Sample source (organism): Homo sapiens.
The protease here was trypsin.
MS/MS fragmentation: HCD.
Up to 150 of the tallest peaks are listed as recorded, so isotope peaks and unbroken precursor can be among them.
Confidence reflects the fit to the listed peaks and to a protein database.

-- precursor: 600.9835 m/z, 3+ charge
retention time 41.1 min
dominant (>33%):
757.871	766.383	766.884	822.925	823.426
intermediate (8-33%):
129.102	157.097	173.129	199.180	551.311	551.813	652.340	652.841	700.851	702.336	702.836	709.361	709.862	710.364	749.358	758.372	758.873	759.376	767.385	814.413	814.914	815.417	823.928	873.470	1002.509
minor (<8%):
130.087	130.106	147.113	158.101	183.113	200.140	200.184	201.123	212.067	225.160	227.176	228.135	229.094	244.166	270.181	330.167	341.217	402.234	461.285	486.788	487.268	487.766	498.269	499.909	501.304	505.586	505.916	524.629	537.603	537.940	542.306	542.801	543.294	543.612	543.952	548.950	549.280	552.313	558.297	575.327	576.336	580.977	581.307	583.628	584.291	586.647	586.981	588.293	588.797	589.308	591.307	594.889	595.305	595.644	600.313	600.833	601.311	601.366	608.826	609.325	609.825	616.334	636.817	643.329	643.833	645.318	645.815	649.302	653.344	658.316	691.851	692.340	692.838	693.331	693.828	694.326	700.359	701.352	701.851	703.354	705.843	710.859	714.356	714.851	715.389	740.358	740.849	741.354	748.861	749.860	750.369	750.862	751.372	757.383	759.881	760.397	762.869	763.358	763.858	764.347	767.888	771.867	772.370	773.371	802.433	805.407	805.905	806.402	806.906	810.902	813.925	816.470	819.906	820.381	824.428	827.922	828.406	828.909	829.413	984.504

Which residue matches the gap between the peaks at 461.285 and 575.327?
The match is asparagine (N): gap 114.042, residue mass 114.043.

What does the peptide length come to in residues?
Its length is 15 residues.

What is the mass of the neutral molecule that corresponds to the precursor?
First m/z − 1.00728, then × 3: 1799.929 Da.

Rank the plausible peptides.
- (carb)-LLNNSDERLQNSRAK [99%]

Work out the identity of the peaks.
129.102 a1
130.087 y1-NH3
130.106 a1 iso1
147.113 y1
157.097 b1
158.101 b1 iso1
200.140 y2-H2O
201.123 y2-NH3
228.135 internal LN
229.094 internal NN
270.181 b2
461.285 y4
486.788 y8^2
498.269 b4
542.306 y9-H2O^2
542.801 y9-NH3^2
548.950 y14^3
549.280 y14^3 iso1
551.311 y9^2
551.813 y9^2 iso1
552.313 y9^2 iso2
558.297 y5-NH3
575.327 y5
595.305 prec-NH3^3
595.644 prec-NH3^3 iso1
608.826 y10^2
609.325 y10^2 iso1
609.825 y10^2 iso2
643.329 y11-H2O^2
643.833 y11-H2O^2 iso1
652.340 y11^2
652.841 y11^2 iso1
653.344 y11^2 iso2
700.359 y12-H2O^2
700.851 y12-NH3^2
701.352 y12-NH3^2 iso1
701.851 y12-NH3^2 iso2
709.361 y12^2
709.862 y12^2 iso1
710.364 y12^2 iso2
757.383 y13-H2O^2
757.871 y13-NH3^2
758.372 y13-NH3^2 iso1
758.873 y13-NH3^2 iso2
759.376 y13-NH3^2 iso3
766.383 y13^2
766.884 y13^2 iso1
767.385 y13^2 iso2
767.888 y13^2 iso3
813.925 y14-H2O^2
814.413 y14-NH3^2
814.914 y14-NH3^2 iso1
815.417 y14-NH3^2 iso2
816.470 y7
822.925 y14^2
823.426 y14^2 iso1
823.928 y14^2 iso2
824.428 y14^2 iso3
827.922 b14^2